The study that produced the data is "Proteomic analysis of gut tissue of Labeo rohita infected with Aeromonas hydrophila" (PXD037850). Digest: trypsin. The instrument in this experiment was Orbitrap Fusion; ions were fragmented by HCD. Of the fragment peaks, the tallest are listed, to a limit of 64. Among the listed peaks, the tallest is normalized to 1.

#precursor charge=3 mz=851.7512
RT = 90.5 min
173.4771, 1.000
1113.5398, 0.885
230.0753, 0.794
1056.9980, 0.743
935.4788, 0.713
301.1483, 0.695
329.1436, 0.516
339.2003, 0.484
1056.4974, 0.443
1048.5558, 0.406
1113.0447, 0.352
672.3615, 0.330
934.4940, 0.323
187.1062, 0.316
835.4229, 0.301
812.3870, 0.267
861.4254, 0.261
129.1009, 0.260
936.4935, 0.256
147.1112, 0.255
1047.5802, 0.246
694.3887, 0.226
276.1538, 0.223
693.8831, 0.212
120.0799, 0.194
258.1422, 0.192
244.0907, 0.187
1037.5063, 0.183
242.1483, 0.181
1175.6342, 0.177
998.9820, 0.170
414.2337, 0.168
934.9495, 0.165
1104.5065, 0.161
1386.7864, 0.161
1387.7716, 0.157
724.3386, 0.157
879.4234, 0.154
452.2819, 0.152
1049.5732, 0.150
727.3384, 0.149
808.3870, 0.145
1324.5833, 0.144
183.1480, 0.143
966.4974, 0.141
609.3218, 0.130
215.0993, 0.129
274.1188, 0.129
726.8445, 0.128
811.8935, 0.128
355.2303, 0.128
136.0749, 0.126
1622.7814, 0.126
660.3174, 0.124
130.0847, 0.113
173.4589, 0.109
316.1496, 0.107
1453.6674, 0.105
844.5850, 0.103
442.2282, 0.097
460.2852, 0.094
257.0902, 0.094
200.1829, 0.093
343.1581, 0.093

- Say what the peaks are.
  y1 (147.1112), y2 (276.1538), y5 (609.3218), y6 (724.3386), y11 (1324.5833), y12^2 (726.8445), y14 (1622.7814), y14^2 (811.8935), y15^2 (861.4254), y16^2 (934.9495), y17^2 (998.9820), y18^2 (1056.4974), y19^2 (1113.0447), b3 (230.0753), b4 (329.1436), b5 (442.2282), y1-H2O (129.1009), y1-NH3 (130.0847), y2-H2O (258.1422), a4 (301.1483), a5 (414.2337), imm. F (120.0799), y18^2 13C (1056.9980), y19^2 13C (1113.5398)

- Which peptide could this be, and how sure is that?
  GGDVIDQFVGIKDEDQLDSFVEK 99%
Looks chimeric with: DVTPLQIVYPDTALR, 2+, precursor 850.96. Ions: b2 (215.0993), b3 (316.1496), y4 (460.2852), y6 (672.3615), y7 (835.4229), y8 (934.4940), y9 (1047.5802), y10 (1175.6342)